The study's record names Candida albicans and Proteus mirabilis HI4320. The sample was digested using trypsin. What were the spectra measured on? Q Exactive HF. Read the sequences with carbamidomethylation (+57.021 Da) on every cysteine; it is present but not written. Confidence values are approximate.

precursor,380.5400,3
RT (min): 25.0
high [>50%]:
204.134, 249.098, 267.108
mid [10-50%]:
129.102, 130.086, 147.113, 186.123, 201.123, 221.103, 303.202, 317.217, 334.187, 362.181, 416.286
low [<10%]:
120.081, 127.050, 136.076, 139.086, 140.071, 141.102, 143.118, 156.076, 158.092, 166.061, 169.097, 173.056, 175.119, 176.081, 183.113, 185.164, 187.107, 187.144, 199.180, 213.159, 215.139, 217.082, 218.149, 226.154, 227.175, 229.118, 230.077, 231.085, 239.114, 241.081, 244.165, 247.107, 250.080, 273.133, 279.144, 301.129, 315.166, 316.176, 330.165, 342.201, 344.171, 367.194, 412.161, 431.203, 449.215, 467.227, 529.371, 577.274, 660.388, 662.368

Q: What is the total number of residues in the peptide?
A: Peptide length = 10 residues.

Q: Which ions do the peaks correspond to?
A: 147.11 [y1], 204.13 [y2], 317.22 [y3], 416.29 [y4], 267.11 [b2], 467.23 [b4], 129.10 [y1-H2O], 130.09 [y1-NH3], 186.12 [y2-H2O], 187.11 [y2-NH3], 249.10 [b2-H2O], 362.18 [b3-H2O], 449.22 [b4-H2O], 577.27 [b5-H2O], 239.11 [a2], 183.11 [LS-H2O internal], 185.16 [VL-CO internal], 201.12 [LS internal], 213.16 [VL internal], 229.12 [EV internal], 342.20 [EVL internal]

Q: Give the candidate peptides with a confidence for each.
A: EHLSQEVLGK
Confidence: 99%